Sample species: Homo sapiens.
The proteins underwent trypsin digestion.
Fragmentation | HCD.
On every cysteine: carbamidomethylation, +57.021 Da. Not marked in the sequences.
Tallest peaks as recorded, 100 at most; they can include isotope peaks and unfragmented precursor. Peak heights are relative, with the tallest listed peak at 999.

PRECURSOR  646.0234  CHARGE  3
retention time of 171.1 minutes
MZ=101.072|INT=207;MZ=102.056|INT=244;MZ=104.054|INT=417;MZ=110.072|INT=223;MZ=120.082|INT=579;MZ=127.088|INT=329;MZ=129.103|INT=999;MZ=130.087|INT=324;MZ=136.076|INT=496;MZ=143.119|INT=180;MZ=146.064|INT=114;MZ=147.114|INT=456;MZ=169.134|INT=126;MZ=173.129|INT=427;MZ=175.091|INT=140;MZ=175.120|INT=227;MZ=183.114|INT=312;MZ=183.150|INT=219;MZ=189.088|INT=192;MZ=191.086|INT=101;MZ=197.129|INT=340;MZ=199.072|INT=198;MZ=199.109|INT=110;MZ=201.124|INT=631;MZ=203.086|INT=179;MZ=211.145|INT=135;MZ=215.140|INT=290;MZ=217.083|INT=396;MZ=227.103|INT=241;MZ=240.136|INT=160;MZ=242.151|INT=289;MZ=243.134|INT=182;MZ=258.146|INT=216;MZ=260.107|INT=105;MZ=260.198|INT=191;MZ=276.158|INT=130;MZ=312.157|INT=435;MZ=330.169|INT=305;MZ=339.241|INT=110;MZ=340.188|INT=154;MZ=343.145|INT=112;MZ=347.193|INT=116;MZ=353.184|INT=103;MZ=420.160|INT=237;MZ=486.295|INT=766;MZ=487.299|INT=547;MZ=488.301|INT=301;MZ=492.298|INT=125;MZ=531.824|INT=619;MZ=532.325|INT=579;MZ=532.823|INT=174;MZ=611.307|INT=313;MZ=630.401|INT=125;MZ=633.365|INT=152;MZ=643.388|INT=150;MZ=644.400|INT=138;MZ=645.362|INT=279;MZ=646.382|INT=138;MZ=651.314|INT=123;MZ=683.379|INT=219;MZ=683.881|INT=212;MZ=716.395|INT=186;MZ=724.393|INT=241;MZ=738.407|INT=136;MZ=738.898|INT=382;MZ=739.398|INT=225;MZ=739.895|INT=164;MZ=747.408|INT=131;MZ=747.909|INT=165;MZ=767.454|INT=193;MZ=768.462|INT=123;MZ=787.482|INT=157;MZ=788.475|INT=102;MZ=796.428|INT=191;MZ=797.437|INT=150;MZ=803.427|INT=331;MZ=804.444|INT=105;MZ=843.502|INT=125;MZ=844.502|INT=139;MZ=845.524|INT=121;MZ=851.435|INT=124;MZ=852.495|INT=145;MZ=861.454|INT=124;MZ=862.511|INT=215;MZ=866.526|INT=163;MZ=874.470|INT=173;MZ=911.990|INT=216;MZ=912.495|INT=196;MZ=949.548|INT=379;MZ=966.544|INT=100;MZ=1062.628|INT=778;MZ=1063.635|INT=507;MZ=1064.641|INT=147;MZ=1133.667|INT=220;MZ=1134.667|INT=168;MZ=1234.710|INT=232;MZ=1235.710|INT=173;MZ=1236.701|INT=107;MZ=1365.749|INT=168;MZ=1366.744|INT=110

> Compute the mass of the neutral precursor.
Subtract 1.00728 from the m/z and multiply the result by 3: 1935.048 Da.

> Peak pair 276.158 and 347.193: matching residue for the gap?
Observed difference: 71.035. Matching residue: alanine (A). Residue mass: 71.037.

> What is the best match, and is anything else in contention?
1. ISEIQMTAPLKLTYAEK - 0.99

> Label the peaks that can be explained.
imm Q = 101.072, imm E = 102.056, imm M = 104.054, y1-H2O = 129.103, y1-NH3 = 130.087, imm Y = 136.076, y1 = 147.114, a2 = 173.129, b2-H2O = 183.114, b2 = 201.124, y2-H2O = 258.146, y2 = 276.158, b3-H2O = 312.157, b3 = 330.169, internal PLK = 339.241, y3 = 347.193, y9(2+) = 531.824, y9(2+) iso1 = 532.325, y9(2+) iso2 = 532.823, y5 = 611.307, y12(2+) = 683.379, y12(2+) iso1 = 683.881, y6 = 724.393, y13-H2O(2+) = 738.407, y13-NH3(2+) = 738.898, y13-NH3(2+) iso1 = 739.398, y13-NH3(2+) iso2 = 739.895, y13(2+) = 747.408, y13(2+) iso1 = 747.909, y7 = 852.495, y16(2+) = 911.990, y16(2+) iso1 = 912.495, y9 = 1062.628, y9 iso1 = 1063.635, y9 iso2 = 1064.641, y10 = 1133.667, y10 iso1 = 1134.667, y11 = 1234.710, y11 iso1 = 1235.710, y12 = 1365.749, y12 iso1 = 1366.744

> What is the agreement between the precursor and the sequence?
Taking 646.0202 as the calculated m/z, the error equals +5.0 ppm.

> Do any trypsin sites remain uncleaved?
Missed after K11; count 1.